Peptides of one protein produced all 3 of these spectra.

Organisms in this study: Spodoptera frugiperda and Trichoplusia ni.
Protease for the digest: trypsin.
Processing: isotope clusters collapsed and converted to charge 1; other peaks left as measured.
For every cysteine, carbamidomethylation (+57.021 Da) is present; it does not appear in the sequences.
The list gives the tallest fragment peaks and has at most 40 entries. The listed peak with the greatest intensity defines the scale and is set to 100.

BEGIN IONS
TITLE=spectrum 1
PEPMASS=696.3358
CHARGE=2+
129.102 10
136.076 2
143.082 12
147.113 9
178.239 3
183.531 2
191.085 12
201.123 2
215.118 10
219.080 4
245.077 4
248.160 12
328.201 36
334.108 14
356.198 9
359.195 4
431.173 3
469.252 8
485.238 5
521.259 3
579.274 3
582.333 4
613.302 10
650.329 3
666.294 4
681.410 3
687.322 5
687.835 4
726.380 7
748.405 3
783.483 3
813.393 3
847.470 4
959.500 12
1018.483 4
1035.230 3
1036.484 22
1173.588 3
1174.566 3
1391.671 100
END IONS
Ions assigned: 147.113 (y(1)), 469.252 (y(4)), 582.333 (y(5)), 681.410 (y(6)), 959.500 (y(8)), 1173.588 (y(10)), 219.080 (b(2)), 334.108 (b(3)), 129.102 (y(1)-H2O), 191.085 (a(2)), 687.322 (p-H2O^2), 687.835 (p-NH3^2), 1391.671 (p), 136.076 (Imm-Y)
Assignment: SMDVDYVLHANK (confidence 0.99)

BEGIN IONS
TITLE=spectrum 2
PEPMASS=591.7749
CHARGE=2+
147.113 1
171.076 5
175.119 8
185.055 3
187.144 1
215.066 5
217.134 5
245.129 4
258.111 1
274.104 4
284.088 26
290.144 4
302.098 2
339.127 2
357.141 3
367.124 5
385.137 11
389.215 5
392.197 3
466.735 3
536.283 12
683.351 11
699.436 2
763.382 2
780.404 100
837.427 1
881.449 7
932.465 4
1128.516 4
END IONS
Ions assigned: 175.119 (y(1)), 290.144 (y(2)), 389.215 (y(3)), 536.283 (y(4)), 683.351 (y(5)), 780.404 (y(6)), 881.449 (y(7)), 215.066 (b(2)), 302.098 (b(3)), 763.382 (y(6)-NH3), 284.088 (b(3)-H2O), 385.137 (b(4)-H2O), 274.104 (a(3)), 217.134 (internal PF-CO), 245.129 (internal PF), 392.197 (internal PFF)
Assignment: [+42.0106]-GDSTPFFVDR (confidence 0.99)

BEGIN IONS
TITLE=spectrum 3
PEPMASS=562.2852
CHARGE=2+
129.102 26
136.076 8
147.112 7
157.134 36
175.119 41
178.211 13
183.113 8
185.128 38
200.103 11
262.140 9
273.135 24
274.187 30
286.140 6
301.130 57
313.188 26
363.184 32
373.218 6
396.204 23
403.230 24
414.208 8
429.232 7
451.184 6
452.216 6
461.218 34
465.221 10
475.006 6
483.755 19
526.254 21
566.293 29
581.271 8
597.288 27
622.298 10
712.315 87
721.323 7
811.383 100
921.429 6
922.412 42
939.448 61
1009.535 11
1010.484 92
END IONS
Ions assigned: 147.112 (y(1)), 262.140 (y(2)), 363.184 (y(3)), 526.254 (y(4)), 597.288 (y(5)), 712.315 (y(6)), 811.383 (y(7)), 939.448 (y(8)), 1010.484 (y(9)), 185.128 (b(2)), 313.188 (b(3)), 129.102 (y(1)-H2O), 921.429 (y(8)-H2O), 922.412 (y(8)-NH3), 461.218 (y(8)-H2O^2), 157.134 (a(2)), 200.103 (internal AQ), 286.140 (internal VDA), 451.184 (internal DAYT), 136.076 (Imm-Y)
Assignment: IAQVDAYTDK (confidence 0.99)

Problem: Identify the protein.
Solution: DNA ligase (LOC113496482, A0A7E5VT52, Trichoplusia ni).

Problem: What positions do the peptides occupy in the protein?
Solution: GDSTPFFVDR (2-11), IAQVDAYTDK (161-170), SMDVDYVLHANK (874-885).

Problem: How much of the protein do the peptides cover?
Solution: 32 of the 934 residues, or 3%.